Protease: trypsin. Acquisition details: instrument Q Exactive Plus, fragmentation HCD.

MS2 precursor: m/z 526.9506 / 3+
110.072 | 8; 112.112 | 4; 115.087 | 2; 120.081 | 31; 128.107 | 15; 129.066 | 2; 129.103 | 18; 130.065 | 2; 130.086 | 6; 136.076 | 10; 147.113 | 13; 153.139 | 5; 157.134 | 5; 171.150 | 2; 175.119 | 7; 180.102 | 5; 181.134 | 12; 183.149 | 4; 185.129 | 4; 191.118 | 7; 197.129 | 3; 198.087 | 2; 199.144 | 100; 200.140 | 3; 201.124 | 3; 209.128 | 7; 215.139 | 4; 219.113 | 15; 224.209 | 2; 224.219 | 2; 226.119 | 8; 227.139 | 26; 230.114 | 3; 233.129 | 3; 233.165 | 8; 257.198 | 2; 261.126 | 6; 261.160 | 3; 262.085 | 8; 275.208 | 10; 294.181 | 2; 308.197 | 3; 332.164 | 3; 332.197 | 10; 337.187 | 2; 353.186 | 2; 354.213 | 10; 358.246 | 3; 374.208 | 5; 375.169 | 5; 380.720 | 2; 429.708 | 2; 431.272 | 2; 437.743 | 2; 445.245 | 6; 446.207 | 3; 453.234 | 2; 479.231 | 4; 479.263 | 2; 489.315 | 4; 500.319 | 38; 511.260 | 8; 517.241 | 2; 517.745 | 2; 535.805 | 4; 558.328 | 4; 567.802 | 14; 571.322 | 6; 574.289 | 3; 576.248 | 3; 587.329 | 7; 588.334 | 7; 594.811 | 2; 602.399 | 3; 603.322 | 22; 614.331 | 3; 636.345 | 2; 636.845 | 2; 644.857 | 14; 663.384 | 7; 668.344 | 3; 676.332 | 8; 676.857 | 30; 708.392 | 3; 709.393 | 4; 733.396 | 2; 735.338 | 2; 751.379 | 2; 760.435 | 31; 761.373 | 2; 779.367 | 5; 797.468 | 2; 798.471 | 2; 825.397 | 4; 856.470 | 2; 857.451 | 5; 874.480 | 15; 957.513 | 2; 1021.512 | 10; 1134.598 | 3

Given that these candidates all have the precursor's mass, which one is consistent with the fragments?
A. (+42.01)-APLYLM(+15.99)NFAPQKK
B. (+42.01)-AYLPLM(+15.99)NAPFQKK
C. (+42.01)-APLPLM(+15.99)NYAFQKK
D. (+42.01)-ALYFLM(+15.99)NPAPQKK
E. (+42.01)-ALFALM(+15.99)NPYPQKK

Pick E, (+42.01)-ALFALM(+15.99)NPYPQKK.

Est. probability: 0.85
Peak assignments: {"y1": 147.113, "y2": 275.208, "y4": 500.319, "y5": 663.384, "y5(2+)": 332.197, "y6": 760.435, "y6(2+)": 380.720, "y7": 874.480, "y7(2+)": 437.743, "y8": 1021.512, "y8(2+)": 511.260, "y9": 1134.598, "y9(2+)": 567.802, "y10(2+)": 603.322, "y11(2+)": 676.857, "y12(2+)": 733.396, "b2": 227.139, "b3": 374.208, "b4": 445.245, "b5": 558.328, "y1-H2O": 129.103, "y1-NH3": 130.086, "y2-H2O": 257.198, "y7-NH3": 857.451, "y8-CH4SO": 957.513, "y8-CH4SO(2+)": 479.263, "y9-CH4SO(2+)": 535.805, "y10-CH4SO(2+)": 571.322, "y10-NH3(2+)": 594.811, "y11-CH4SO(2+)": 644.857, "y11-NH3(2+)": 668.344, "b2-H2O": 209.128, "a2": 199.144, "int. AL-CO": 157.134, "int. AL": 185.129, "int. FA-CO": 191.118, "int. FA": 219.113, "int. PQ": 226.119, "int. LF-CO": 233.165, "int. LM(+15.99)": 261.126, "int. LF": 261.160, "int. M(+15.99)N": 262.085, "int. ALM(+15.99)": 332.164, "int. PQK": 354.213, "int. LM(+15.99)N": 375.169, "int. ALM(+15.99)N": 446.207, "int. FALM(+15.99)": 479.231, "int. PYPQK": 614.331, "F immonium": 120.081, "Y immonium": 136.076}